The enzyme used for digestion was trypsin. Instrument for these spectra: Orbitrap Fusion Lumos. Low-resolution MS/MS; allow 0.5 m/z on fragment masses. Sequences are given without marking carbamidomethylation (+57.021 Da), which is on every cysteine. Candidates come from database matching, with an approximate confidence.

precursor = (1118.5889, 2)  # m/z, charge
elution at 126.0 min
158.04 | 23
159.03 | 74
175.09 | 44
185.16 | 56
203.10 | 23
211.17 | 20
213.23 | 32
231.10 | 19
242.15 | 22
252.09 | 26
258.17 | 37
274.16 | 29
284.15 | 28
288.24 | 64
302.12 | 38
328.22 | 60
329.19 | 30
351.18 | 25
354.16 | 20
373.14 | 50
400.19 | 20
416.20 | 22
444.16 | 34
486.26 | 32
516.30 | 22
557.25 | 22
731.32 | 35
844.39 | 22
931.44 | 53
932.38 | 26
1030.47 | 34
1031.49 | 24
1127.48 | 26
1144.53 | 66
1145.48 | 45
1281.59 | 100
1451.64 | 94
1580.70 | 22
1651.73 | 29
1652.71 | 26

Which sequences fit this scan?
VLDWAAEGLHNVSISQVELR
Certainty: 99%

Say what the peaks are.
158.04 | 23 y1-NH3+
159.03 | 74 W immonium
175.09 | 44 y1+
185.16 | 56 a2+
203.10 | 23 ?
211.17 | 20 ?
213.23 | 32 b2+
231.10 | 19 ?
242.15 | 22 ?
252.09 | 26 ?
258.17 | 37 ?
274.16 | 29 ?
284.15 | 28 ?
288.24 | 64 y2+
302.12 | 38 ?
328.22 | 60 b3+
329.19 | 30 ?
351.18 | 25 ?
354.16 | 20 ?
373.14 | 50 ?
400.19 | 20 y3-NH3+
416.20 | 22 ?
444.16 | 34 ?
486.26 | 32 a4+
516.30 | 22 y4+
557.25 | 22 a5+
731.32 | 35 y6+
844.39 | 22 y7+
931.44 | 53 y8+
932.38 | 26 y8+ isotope
1030.47 | 34 y9+
1031.49 | 24 y9+ isotope
1127.48 | 26 y10-NH3+
1144.53 | 66 y10+
1145.48 | 45 y10+ isotope
1281.59 | 100 y11+
1451.64 | 94 y13+
1580.70 | 22 y14+
1651.73 | 29 y15+
1652.71 | 26 y15+ isotope